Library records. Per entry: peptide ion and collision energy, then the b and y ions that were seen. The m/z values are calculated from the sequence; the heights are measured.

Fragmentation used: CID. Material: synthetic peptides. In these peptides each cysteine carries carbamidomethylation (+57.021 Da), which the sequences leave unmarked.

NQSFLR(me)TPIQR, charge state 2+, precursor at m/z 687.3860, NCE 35
1199.653 / 879 = b10
1131.663 / 160 = y9
1071.595 / 500 = b9
1044.631 / 60 = y8
958.510 / 70 = b8
897.563 / 60 = y7
861.458 / 500 = b7
784.479 / 20 = y6
760.410 / 350 = b6
630.365 / 280 = y10^2+
614.362 / 999 = y5
600.330 / 120 = b10^2+
590.293 / 240 = b5
566.335 / 230 = y9^2+
536.301 / 110 = b9^2+
522.819 / 120 = y8^2+
513.314 / 759 = y4
479.759 / 20 = b8^2+
477.209 / 80 = b4
449.285 / 110 = y7^2+
431.233 / 90 = b7^2+
416.262 / 130 = y3
392.743 / 70 = y6^2+
380.709 / 20 = b6^2+
330.141 / 150 = b3
307.685 / 30 = y5^2+
303.178 / 110 = y2
243.109 / 529 = b2

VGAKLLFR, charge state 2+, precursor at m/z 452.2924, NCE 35
804.509 / 80 = y7
747.488 / 80 = y6
729.466 / 90 = b7
676.450 / 180 = y5
582.397 / 80 = b6
548.355 / 869 = y4
469.313 / 150 = b5
435.271 / 649 = y3
402.758 / 999 = y7^2+
374.247 / 300 = y6^2+
365.237 / 30 = b7^2+
356.229 / 100 = b4
338.729 / 250 = y5^2+
322.187 / 170 = y2
235.160 / 10 = b5^2+
228.134 / 70 = b3
175.119 / 160 = y1
157.097 / 70 = b2

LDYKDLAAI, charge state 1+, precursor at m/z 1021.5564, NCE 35
908.472 / 70 = y8
890.462 / 999 = b8
819.425 / 679 = b7
793.445 / 380 = y7
748.388 / 230 = b6
635.304 / 110 = b5
630.382 / 20 = y6
520.277 / 60 = b4
502.287 / 40 = y5
392.182 / 10 = b3

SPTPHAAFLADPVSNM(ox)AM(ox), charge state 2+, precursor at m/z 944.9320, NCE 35
1652.774 / 20 = b16
1506.672 / 60 = y14
1505.738 / 60 = b15
1391.695 / 90 = b14
1369.613 / 20 = y13
1304.663 / 370 = b13
1298.576 / 30 = y12
1227.538 / 70 = y11
1205.595 / 20 = b12
1108.542 / 999 = b11
1080.470 / 80 = y10
993.515 / 340 = b10
967.386 / 80 = y9
922.478 / 250 = b9
901.416 / 100 = y17^2+
896.349 / 280 = y8
862.409 / 420 = b17^2+
852.890 / 150 = y16^2+
826.891 / 240 = b16^2+
809.394 / 160 = b8
802.366 / 200 = y15^2+
781.322 / 779 = y7
753.839 / 40 = y14^2+
684.269 / 20 = y6
662.326 / 70 = b7
652.835 / 20 = b13^2+
591.289 / 30 = b6
585.201 / 190 = y5
520.251 / 20 = b5
498.169 / 60 = y4
384.126 / 40 = y3

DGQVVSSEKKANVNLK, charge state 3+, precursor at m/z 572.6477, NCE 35
802.358 / 20 = b8
800.954 / 10 = y15^2+
786.483 / 40 = y7
785.415 / 40 = b15^2+
772.444 / 80 = y14^2+
728.873 / 20 = b14^2+
708.414 / 999 = y13^2+
671.852 / 10 = b13^2+
658.880 / 659 = y12^2+
658.388 / 50 = y6
609.346 / 330 = y11^2+
587.351 / 30 = y5
586.283 / 10 = b6
565.830 / 50 = y10^2+
529.777 / 10 = b10^2+
522.314 / 30 = y9^2+
499.251 / 40 = b5
473.308 / 20 = y4
465.730 / 10 = b9^2+
457.793 / 130 = y8^2+
400.183 / 100 = b4
393.745 / 20 = y7^2+
374.240 / 10 = y3
301.114 / 140 = b3
173.056 / 20 = b2

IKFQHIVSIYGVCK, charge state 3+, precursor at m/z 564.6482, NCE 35
1175.624 / 20 = y10
1066.641 / 20 = b9
1038.565 / 30 = y9
953.557 / 30 = b8
925.481 / 310 = y8
866.525 / 50 = b7
826.413 / 669 = y7
789.927 / 170 = y13^2+
773.416 / 70 = b13^2+
767.456 / 80 = b6
739.381 / 130 = y6
725.879 / 999 = y12^2+
693.401 / 70 = b12^2+
654.372 / 200 = b5
652.345 / 30 = y11^2+
643.866 / 80 = b11^2+
626.297 / 519 = y5
615.356 / 270 = b10^2+
588.316 / 160 = y10^2+
533.824 / 250 = b9^2+
519.786 / 80 = y9^2+
517.313 / 30 = b4
477.282 / 100 = b8^2+
463.233 / 350 = y4
433.766 / 370 = b7^2+
413.710 / 30 = y7^2+
406.212 / 40 = y3
389.255 / 30 = b3
384.232 / 230 = b6^2+
370.194 / 150 = y6^2+
327.690 / 40 = b5^2+
313.652 / 60 = y5^2+
307.143 / 60 = y2
259.160 / 10 = b4^2+
242.186 / 50 = b2

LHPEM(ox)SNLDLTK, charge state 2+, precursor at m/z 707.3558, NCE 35
1166.551 / 20 = b10
1163.561 / 999 = y10
1066.509 / 20 = y9
1053.467 / 30 = b9
938.440 / 20 = b8
937.466 / 20 = y8
650.814 / 60 = y11^2+
582.284 / 230 = y10^2+
476.271 / 10 = y4
361.245 / 20 = y3
251.150 / 220 = b2